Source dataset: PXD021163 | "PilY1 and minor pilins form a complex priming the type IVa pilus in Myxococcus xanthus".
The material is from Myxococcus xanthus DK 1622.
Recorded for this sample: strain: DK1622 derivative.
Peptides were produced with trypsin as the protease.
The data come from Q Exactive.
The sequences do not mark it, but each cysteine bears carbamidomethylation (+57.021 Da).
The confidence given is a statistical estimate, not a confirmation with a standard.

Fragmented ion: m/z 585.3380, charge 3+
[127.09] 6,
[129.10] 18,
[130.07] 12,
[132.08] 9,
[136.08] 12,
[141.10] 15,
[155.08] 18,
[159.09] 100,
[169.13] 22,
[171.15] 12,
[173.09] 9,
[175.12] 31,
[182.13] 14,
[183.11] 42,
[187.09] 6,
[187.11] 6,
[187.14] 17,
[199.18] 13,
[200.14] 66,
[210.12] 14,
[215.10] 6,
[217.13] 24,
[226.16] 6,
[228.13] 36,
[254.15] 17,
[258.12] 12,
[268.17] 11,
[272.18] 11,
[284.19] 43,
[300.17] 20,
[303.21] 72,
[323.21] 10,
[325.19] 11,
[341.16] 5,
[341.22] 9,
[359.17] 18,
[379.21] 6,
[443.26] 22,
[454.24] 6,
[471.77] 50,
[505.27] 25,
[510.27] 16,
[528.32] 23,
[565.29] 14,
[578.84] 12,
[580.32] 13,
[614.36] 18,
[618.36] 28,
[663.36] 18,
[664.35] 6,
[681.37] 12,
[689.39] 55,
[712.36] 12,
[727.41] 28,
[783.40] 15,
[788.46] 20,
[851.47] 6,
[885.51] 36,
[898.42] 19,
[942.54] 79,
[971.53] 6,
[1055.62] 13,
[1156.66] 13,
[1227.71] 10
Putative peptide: QVLWATIGPVALSDKR
Reliability: 99%
Mods: none; Theoretical neutral mass: 1752.9887 Da; Precursor error: +2.0 ppm; Explained intensity: 70%; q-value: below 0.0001; Taxon: Myxococcus xanthus; Observed mass: 1752.992 Da; Residues whose order the peaks leave open: Q1-V2, S13-D14
Annotation: 175.12 -> y1, 303.21 -> y2, 505.27 -> y4, 618.36 -> y5, 689.39 -> y6, 788.46 -> y7, 885.51 -> y8, 443.26 -> y8^2+, 942.54 -> y9, 471.77 -> y9^2+, 1055.62 -> y10, 528.32 -> y10^2+, 1156.66 -> y11, 578.84 -> y11^2+, 1227.71 -> y12, 614.36 -> y12^2+, 228.13 -> b2, 341.22 -> b3, 210.12 -> b2-18, 323.21 -> b3-18, 510.27 -> b4-17, 580.32 -> b5-18, 681.37 -> b6-18, 851.47 -> b8-18, 200.14 -> a2, 127.09 -> int GP-28, 155.08 -> int GP, 173.09 -> int AT, 254.15 -> int GPV, 258.12 -> int WA, 268.17 -> int IGP, 272.18 -> int LW-28, 300.17 -> int LW, 325.19 -> int GPVA, 341.16 -> int WAT-18, 359.17 -> int WAT, 159.09 -> imm W